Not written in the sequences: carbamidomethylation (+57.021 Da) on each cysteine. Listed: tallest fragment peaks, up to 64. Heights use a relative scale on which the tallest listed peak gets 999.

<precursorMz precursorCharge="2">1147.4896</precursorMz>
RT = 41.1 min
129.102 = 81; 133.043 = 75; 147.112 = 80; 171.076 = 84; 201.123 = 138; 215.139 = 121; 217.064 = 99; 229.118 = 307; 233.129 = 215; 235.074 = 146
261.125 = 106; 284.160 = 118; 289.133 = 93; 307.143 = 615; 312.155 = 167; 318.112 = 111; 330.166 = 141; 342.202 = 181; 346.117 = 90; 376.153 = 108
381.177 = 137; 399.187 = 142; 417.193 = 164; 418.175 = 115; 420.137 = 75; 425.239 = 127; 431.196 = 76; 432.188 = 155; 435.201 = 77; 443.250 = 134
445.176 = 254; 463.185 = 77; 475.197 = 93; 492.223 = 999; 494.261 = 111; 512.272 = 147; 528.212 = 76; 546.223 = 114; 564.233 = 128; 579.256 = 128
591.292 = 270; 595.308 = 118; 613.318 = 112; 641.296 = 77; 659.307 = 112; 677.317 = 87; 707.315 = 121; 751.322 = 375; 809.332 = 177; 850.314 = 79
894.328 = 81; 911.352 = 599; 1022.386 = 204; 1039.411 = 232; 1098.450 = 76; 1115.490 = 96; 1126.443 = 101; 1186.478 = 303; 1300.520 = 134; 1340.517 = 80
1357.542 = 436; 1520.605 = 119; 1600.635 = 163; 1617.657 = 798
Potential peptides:
1. LDLTSM[Oxidation]PYGNFQCCVGQCK - near certain
Formula: C95H148N26O32S4
Matched intensity: 83%
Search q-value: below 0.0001
Organism: Prevotella intermedia
Order not shown by the fragments: L1-D2, S5-M6
Peak identities: {"492.223": "y4", "1617.657": "y13", "307.143": "y2", "911.352": "y7", "1357.542": "y11", "751.322": "y6", "229.118": "b2", "1186.478": "y9", "591.292": "y5", "1039.411": "y8", "233.129": "PY-CO internal", "1022.386": "y8-NH3", "342.202": "b3", "809.332": "y13^2", "312.155": "DLT-H2O internal", "417.193": "y3-H2O", "1600.635": "y13-NH3", "432.188": "PYGN internal", "512.272": "b5-H2O", "235.074": "SM[Oxidation] internal", "330.166": "DLT internal", "201.123": "a2", "1300.520": "y10", "443.250": "b4", "579.256": "PYGNF internal", "425.239": "b4-H2O", "707.315": "PYGNFQ internal", "215.139": "LT internal", "1520.605": "y12", "418.175": "y3-NH3", "613.318": "b6-CH4SO", "659.307": "b6-H2O", "261.125": "PY internal", "217.064": "SM[Oxidation]-H2O internal", "1115.490": "precursor-CH4SO^2", "289.133": "y2-H2O", "475.197": "y4-NH3", "346.117": "GQC internal", "677.317": "b6", "894.328": "y7-NH3", "129.102": "y1-H2O", "147.112": "y1", "1340.517": "y11-NH3", "435.201": "y3", "420.137": "CCV internal", "133.043": "immonium C(cam)"}

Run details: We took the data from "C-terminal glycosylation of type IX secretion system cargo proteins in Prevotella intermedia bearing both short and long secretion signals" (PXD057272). Sample source (organism): Prevotella intermedia ATCC 25611 = DSM 20706. Recorded for this sample: strain: ATCC 25611; medium: brain-heart infusion and tryptic soy broth with hemin, vitamin K and cysteine; time: 24 h growth. The peptides come from proteins digested with trypsin. MS instrument: Orbitrap Fusion Lumos.